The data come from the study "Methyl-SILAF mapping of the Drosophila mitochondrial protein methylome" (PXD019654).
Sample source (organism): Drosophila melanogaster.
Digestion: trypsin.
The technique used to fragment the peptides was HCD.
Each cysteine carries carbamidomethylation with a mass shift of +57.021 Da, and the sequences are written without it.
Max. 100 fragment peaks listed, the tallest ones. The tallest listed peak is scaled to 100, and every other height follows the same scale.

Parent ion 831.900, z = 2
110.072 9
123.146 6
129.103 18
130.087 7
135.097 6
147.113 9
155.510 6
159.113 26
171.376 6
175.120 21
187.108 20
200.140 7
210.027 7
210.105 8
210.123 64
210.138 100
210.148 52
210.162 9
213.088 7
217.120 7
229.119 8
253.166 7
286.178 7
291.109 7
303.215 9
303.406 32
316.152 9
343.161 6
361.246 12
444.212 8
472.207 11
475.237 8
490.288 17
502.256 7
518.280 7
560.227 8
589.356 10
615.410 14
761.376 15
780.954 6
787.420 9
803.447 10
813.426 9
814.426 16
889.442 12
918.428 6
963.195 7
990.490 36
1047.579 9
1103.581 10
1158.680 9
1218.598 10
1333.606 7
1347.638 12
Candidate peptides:
* SVEEDITQEEAEKR | 99%
Explained intensity: 25%
Residues the ladder does not order: S1-V2, E9-E12
Fragment annotation: a2 = 159.113; y1 = 175.120; b2 = 187.108; y2 = 303.215; b3 = 316.152; b5 = 560.227; y6 = 761.376; y7 = 889.442; y8 = 990.490; y9 = 1103.581; y10 = 1218.598; y11 = 1347.638